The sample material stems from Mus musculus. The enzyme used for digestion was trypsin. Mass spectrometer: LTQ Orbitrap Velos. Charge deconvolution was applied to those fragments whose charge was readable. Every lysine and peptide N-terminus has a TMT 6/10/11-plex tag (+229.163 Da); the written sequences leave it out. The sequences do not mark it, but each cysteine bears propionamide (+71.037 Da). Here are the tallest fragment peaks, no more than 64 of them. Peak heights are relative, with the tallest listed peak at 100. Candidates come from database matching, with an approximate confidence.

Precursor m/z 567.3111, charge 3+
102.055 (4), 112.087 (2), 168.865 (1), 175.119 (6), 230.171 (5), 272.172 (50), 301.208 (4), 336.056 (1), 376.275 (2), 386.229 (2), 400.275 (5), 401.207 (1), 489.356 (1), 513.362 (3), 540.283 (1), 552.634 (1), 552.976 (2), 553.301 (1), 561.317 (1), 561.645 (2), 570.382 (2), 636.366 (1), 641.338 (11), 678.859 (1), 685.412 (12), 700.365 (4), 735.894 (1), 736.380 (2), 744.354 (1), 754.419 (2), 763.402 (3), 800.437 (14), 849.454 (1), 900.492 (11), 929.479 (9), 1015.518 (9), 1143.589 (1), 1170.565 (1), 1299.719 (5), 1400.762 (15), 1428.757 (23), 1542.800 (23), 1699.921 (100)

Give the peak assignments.
175.119 y1 | 272.172 y2 | 386.229 y6^2 | 900.492 y7 | 1015.518 y8 | 700.365 y12^2 | 301.208 b1 | 400.275 b2 | 513.362 b3 | 570.382 b4 | 685.412 b5 | 800.437 b6 | 929.479 b7 | 1299.719 b10 | 1428.757 b11 | 763.402 b12^2 | 641.338 y5-NH3 | 754.419 y6-NH3 | 1400.762 a11 | 1699.921 p | 102.055 Imm-E | 112.087 Imm-R-NH3 | 230.171 intact tag

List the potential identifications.
AVLGDDEITREPR (prob. 99%)

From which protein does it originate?
Disks large homolog 1 (Dlg1, Q811D0), residues 453 to 465.

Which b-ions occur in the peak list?
b1, b2, b3, b4, b5, b6, b7, b10, b11 and b12.

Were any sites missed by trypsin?
1 skipped, after R10.

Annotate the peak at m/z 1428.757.
Ion: b11. m/z: 1428.757. Corresponds to the first 11 residues (AVLGDDEITRE), charge 1+.